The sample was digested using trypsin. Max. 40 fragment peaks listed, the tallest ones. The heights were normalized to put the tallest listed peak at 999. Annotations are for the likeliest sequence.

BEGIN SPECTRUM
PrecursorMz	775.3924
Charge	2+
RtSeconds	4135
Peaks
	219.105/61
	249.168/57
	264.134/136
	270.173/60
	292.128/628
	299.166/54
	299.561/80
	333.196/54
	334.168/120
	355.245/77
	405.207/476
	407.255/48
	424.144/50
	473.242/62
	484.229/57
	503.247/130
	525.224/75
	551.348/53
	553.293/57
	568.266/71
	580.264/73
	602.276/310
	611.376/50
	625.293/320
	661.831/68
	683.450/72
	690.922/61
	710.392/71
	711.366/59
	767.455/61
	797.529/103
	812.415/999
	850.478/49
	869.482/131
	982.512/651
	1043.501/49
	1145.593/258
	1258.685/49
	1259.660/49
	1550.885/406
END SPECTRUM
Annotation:
mz,ion
473.242,y(3)
602.276,y(4)
812.415,y(6)
982.512,y(8)
1145.593,y(9)
1258.685,y(10)
711.366,y(11)²⁺
292.128,b(2)
405.207,b(3)
568.266,b(4)
625.293,b(5)
264.134,a(2)
503.247,int PIEY
Top candidate: (cam)-AYLYGLPIEYYK
Posterior probability: 90%
Other possibilities: -
PTMs: carbamidomethylation on the N-terminus | Calculated mass: 1548.7864 Da | Share of listed intensity explained: 66% | Backbone bonds with an ion: 8 of 11 | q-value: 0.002 | Measured neutral mass: 1548.770 Da | Residues the ladder does not order: P7-I8, Y10-K12